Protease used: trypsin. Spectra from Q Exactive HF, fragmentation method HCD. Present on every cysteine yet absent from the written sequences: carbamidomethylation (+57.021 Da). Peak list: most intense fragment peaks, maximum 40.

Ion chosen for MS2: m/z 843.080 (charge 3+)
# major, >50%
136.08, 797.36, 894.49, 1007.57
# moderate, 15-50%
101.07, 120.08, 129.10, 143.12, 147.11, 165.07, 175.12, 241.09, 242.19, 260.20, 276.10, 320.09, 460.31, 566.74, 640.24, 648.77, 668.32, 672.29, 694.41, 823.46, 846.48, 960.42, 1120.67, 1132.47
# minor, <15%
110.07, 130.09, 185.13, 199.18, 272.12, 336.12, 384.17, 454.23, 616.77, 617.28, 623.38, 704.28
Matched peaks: 101.07 [Imm-Q]; 110.07 [Imm-H]; 129.10 [y1-18]; 130.09 [y1-17]; 136.08 [Imm-Y]; 147.11 [y1]; 185.13 [internal IA]; 242.19 [y2-18]; 260.20 [y2]; 272.12 [internal AEA]; 276.10 [internal M[Oxidation]Q]; 320.09 [internal GDM[Oxidation]]; 336.12 [internal YGD]; 384.17 [b3]; 460.31 [y4]; 566.74 [b10^2+]; 623.38 [y5]; 668.32 [b6]; 694.41 [y6]; 704.28 [b12^2+]; 797.36 [b7]; 823.46 [y7]; 894.49 [y8]; 960.42 [b8]; 1007.57 [y9]; 1120.67 [y10]; 1132.47 [b10]
Interpretation: M[Oxidation]VHNGIEYGDM[Oxidation]QLIAEAYSLLK (99%)
Mods: oxidation on M1 and oxidation on M11; Formula: C111H175N27O36S2; Share of listed intensity explained: 78%; Residues the ladder does not order: M1-H3, N4-I6, G9-D10, M11-Q12, S19-L20